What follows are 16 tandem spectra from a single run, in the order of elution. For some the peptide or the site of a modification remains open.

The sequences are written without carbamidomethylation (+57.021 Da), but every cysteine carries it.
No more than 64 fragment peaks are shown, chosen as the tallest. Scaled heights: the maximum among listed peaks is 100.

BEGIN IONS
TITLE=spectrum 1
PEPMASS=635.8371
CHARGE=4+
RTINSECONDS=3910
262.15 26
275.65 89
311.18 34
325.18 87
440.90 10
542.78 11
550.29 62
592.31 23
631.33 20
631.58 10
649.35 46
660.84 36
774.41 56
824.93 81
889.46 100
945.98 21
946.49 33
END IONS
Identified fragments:
262.15  y2 +SR
542.78  y9²⁺
592.31  y10²⁺ +V
660.84  y11²⁺ +H
440.90  y11³⁺
774.41  y14²⁺ +GGL
824.93  y15²⁺ +T
889.46  y16²⁺ +E
945.98  y17²⁺ +I
550.29  b4
275.65  b4²⁺
649.35  b5 +V
325.18  b5²⁺
631.33  p-NH3⁴⁺
631.58  p-NH3⁴⁺ isotope
ID: RHQQVIETGGLHVIASERHESR at M+1 (0.90)
Modifications: none; Elemental formula: C106H175N39O34; Calculated mass: 2538.3164 Da; Explained intensity: 91%; From protein: Protein translocase subunit SecA (secA, Q88N69)

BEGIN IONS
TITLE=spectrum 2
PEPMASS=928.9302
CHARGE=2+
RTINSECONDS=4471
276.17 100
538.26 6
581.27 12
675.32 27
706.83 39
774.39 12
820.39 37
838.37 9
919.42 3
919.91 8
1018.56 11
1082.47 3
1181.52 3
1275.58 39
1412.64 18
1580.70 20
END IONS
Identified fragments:
276.17  y2 +TR
538.26  y4 +FD
675.32  y5 +H
774.39  y6 +V
1275.58  y11
1412.64  y12 +H
706.83  y12²⁺
820.39  y15²⁺ +AGV
581.27  b6
1082.47  b11
1181.52  b12 +V
1580.70  b15 +HFD
919.42  p-H2O²⁺
919.91  p-NH3²⁺
ID: TDAGVHGCGQVVHFDTR at M+1 (0.90)
Modifications: only the fixed ones; Elemental formula: C77H118N26O26S; Calculated mass: 1854.8431 Da; Explained intensity: 94%; From protein: tRNA pseudouridine synthase A (truA, A0A140FW51)

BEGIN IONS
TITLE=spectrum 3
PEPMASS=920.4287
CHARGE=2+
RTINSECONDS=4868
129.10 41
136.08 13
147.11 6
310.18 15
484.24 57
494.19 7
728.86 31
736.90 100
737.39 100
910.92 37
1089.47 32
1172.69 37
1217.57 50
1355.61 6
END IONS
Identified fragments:
147.11  y1 +K
310.18  y2 +Y
484.24  y4 +SS
1089.47  y9
1217.57  y10 +K
494.19  b4
1355.61  b11
129.10  y1-H2O
728.86  y12-NH3²⁺
910.92  p-H2O²⁺
136.08  imm(Y)
ID: YSDQKKDDIFDSSYK at M+1 (0.90)
Modifications: none; Elemental formula: C81H119N19O30; Calculated mass: 1837.8370 Da; Explained intensity: 56%; From protein: Uncharacterized protein (PP_2294, Q88KJ6)

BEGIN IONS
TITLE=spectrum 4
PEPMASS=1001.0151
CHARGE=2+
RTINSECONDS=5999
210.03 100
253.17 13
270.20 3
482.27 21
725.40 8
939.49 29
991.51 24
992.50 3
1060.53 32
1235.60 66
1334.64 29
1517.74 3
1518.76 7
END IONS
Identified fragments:
1060.53  y9
1517.74  y13
270.20  b2 +IR
482.27  b4 +PD
725.40  b6 +KD
939.49  b8 +VD
253.17  b2-NH3
991.51  p-NH3²⁺
ID: IRPDKDVDGFHPYNIGR at M+2 (0.90)
Modifications: none; Elemental formula: C89H135N27O26; Calculated mass: 1998.0072 Da; Explained intensity: 39%; From protein: Bifunctional protein FolD 2 (folD2, Q88KM5)

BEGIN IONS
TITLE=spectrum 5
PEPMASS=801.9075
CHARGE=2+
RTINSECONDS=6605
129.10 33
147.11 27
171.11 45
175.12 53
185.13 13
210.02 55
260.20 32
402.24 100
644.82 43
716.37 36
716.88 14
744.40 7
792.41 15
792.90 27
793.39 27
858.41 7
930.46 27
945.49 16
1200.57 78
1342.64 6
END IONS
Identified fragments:
175.12  y1 +R
402.24  y3 +NL
744.40  y6 +LND
930.46  y8 +GE
644.82  y11²⁺ +AMR
185.13  b2 +AL
858.41  b8
1200.57  b11 +LND
ID: ALEAMRGELNDNLR at M+1 (0.90)
Modifications: none; Elemental formula: C65H112N22O23S; Calculated mass: 1600.7991 Da; Explained intensity: 50%; From protein: Histidinol-phosphate aminotransferase (hisC, Q88P86)

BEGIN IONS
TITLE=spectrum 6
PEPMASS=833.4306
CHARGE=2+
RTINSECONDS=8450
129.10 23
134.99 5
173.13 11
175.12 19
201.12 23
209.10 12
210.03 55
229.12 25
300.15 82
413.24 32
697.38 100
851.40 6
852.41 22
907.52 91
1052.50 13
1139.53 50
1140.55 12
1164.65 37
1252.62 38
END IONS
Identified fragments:
1052.50  y9
1139.53  y10 +S
1252.62  y11 +L
229.12  b2 +ID
300.15  b3 +A
413.24  b4 +I
129.10  y1-H2O
201.12  a2
ID: IDAILSSMSITDDRK at M+1 (0.90)
Modifications: none; Elemental formula: C69H121N19O26S; Calculated mass: 1663.8451 Da; Explained intensity: 44%; From protein: Lysine / arginine / ornithine ABC transporter-periplasmic binding protein (argT, Q88EH7)

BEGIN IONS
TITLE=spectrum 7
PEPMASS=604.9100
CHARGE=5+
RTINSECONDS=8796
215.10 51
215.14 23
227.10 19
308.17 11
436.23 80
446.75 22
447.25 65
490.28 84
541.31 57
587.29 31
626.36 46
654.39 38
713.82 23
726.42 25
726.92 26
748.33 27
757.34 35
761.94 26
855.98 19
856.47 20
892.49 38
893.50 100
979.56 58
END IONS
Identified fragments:
541.31  y5
654.39  y6 +I
979.56  y9 +PEV
490.28  y9²⁺
713.82  b12²⁺
757.34  b13²⁺ +S
748.33  b13-H2O²⁺
308.17  GLH internal
ID: KNQDICHQSTVDSLTIEAPEVIGLHSK at M+1 (0.60); another sequence or form (0.40)

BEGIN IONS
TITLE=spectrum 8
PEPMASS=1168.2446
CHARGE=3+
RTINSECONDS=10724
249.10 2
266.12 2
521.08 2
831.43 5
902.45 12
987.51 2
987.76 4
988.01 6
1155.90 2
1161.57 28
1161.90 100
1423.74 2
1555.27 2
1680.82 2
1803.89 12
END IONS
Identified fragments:
831.43  y8
1803.89  y17
902.45  y17²⁺
266.12  b2 +QH
249.10  b2-NH3
1680.82  b14-NH3
1555.27  b28-NH3²⁺
1161.57  p-H2O³⁺
1161.90  p-NH3³⁺
ID: QHQFDKVEMVQVVEPSKSMEALEGLTANAER at M+2 (0.60); another sequence or form (0.40)

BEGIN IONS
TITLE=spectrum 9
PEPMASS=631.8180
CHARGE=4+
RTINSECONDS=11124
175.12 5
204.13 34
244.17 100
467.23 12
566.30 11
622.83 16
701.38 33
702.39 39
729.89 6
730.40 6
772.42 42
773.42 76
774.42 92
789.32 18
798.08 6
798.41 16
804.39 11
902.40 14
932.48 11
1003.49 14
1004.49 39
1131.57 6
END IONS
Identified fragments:
204.13  y2 +GK
804.39  y7
932.48  y8 +K
1131.57  y10 +AQ
566.30  y10²⁺
622.83  y11²⁺ +L
729.89  y13²⁺ +TL
798.08  y20³⁺
789.32  b6
902.40  b7 +L
730.40  y13²⁺ isotope
798.41  y20³⁺ isotope
ID: MEDREQLYTLLAQKDWDAIGK at M+1 (0.90)
Modifications: none; Elemental formula: C111H175N29O36S; Calculated mass: 2522.2475 Da; Explained intensity: 26%; From protein: DUF2726 domain-containing protein (PP_1922, Q88LK9)

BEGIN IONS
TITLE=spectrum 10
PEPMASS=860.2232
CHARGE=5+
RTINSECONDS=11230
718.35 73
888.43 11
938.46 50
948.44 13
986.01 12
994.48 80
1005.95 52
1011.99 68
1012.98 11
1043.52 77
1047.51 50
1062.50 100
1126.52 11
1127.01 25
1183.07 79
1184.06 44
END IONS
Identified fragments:
938.46  y17²⁺
1011.99  y18²⁺ +F
1047.51  y19²⁺ +A
718.35  b6
1043.52  b9 +PID
986.01  b19²⁺
ID: FRGEVEPIDPVAGHIPGAQCAAFTDNLGDDGRFLPADELK at M+2 (0.60); another sequence or form (0.40)

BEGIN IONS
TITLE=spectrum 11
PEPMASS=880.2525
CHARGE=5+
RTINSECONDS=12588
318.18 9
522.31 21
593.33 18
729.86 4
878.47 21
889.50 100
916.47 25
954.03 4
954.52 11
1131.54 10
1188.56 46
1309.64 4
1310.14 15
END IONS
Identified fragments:
522.31  y4
889.50  y16²⁺
593.33  y16³⁺
954.03  y17²⁺ +E
318.18  b3 +GFL
1131.54  b19²⁺
1188.56  b20²⁺ +N
1309.64  b22²⁺ +IE
1310.14  b22²⁺ isotope
ID: GFLFPEHTYFHRVEPFEGANIEPAALEFTGIKLDHPLR at M+2 (0.55); another sequence or form (0.45)

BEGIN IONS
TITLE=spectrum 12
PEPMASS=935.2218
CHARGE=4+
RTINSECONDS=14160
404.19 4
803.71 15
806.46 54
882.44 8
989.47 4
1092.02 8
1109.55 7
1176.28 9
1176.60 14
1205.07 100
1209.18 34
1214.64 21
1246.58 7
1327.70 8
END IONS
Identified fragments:
1246.58  y13
1092.02  y21²⁺
1205.07  y23²⁺ +PE
803.71  y23³⁺
1214.64  b12
1327.70  b13 +I
ID: AAKPFVALNCAAIPESLFEAELFGHESGAFTGAQGK at M+2 (0.60); another sequence or form (0.40)

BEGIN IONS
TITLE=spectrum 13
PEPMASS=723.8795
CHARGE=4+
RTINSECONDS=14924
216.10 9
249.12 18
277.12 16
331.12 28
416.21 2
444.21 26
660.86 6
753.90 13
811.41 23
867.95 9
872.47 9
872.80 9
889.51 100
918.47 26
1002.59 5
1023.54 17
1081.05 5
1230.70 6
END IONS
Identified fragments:
660.86  y11²⁺
753.90  y13²⁺ +AD
811.41  y14²⁺ +D
867.95  y15²⁺ +I
918.47  y16²⁺ +T
1023.54  y18²⁺ +PI
1081.05  y19²⁺ +D
872.47  y24³⁺
277.12  b2 +FE
872.80  b24³⁺
249.12  a2
ID: FEAGVVKDPITIDADATVRDLFELTR at M+1 (0.90)
Modifications: none; Elemental formula: C129H207N33O42; Calculated mass: 2890.5076 Da; Explained intensity: 46%; From protein: Inosine-5'-monophosphate dehydrogenase (guaB, Q88P22)

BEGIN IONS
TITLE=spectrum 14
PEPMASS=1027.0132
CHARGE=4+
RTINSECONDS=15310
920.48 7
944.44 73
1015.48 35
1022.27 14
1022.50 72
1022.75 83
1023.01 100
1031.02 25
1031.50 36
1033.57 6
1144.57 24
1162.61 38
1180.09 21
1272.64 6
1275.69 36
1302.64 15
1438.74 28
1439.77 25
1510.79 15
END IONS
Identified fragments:
944.44  y8
1015.48  y9 +A
1272.64  y11 +EK
1031.02  y18²⁺
1144.57  y20²⁺ +QV
1180.09  y21²⁺ +A
1022.50  b19²⁺
1022.27  p-H2O⁴⁺
1023.01  b19²⁺ isotope
ID: QASTDVGQFHKFNTAIAQVMTVMNVLEKAPQATEQDR at M+1 (0.50); QASTDVGQFHKFN[+0.9840]TAIAQVMTVMNVLEKAPQATEQDR (0.05); another sequence or form (0.45)
The 1 Da shift has two readings: isotope or deamidation.

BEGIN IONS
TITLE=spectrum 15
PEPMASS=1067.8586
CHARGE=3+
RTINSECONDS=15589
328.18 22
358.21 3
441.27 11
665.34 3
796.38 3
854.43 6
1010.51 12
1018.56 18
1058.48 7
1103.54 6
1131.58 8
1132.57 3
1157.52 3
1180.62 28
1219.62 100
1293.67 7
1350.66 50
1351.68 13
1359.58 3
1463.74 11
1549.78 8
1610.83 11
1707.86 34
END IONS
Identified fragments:
665.34  y5
796.38  y6 +M
1010.51  y8 +TL
1180.62  y10 +LG
1157.52  b9
1359.58  b11 +SD
ID: VICFDEFFVSDITDAM[+15.9949]ILGTLMEELFK at M+2 (0.90)
Modifications: oxidation on M16; Elemental formula: C146H223N29O45S3; Calculated mass: 3198.5215 Da; Explained intensity: 14%; From protein: Cell division protein ZapE (zapE, Q88NA0)

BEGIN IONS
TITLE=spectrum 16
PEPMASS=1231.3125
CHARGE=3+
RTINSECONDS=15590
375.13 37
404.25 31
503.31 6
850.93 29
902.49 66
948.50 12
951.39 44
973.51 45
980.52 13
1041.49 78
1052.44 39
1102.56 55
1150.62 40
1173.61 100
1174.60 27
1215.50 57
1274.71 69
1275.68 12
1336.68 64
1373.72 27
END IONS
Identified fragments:
404.25  y4
503.31  y5 +V
902.49  y9
973.51  y10 +A
1102.56  y11 +E
1373.72  y14 +TVA
ID: MAALEGGVGALAVASGMAAITYAIQTVAEAGDNIVSVAK at M+1 (0.60); another sequence or form (0.40)

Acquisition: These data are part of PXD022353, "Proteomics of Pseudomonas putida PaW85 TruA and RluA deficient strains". The sample was taken from Pseudomonas putida KT2440. Sample details: strain: PaW85 (KT2440 isogenic); material: whole cells; genotype: wild type; medium: M9 glucose + casamino acids; time: mid-log phase. Proteolysis: trypsin. Measurements were performed with LTQ Orbitrap XL as the instrument.